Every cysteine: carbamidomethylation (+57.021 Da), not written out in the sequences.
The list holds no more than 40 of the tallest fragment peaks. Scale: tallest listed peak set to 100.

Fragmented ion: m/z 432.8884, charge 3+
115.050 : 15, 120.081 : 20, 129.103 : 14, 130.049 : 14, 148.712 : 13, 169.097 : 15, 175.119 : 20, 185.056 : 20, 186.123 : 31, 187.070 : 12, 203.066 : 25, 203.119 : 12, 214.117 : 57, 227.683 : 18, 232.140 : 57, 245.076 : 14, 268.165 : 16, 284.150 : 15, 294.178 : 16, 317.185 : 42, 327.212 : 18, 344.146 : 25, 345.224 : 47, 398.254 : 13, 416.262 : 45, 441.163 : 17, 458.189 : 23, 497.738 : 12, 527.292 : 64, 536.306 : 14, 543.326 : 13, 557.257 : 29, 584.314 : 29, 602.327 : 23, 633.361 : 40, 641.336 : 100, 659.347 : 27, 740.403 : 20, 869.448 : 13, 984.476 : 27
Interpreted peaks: no ion series assigned
Assignment: unidentified
Precursor neutral mass: 1295.643 Da

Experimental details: The sample was sourced from Homo sapiens. Conditions of this sample: material: colon biopsy tissue; clinical group: severe ulcerative colitis; treatment: none (no infliximab history). The digestion used trypsin. The measurements used Orbitrap Exploris 480 as the mass spectrometer and HCD for fragmentation.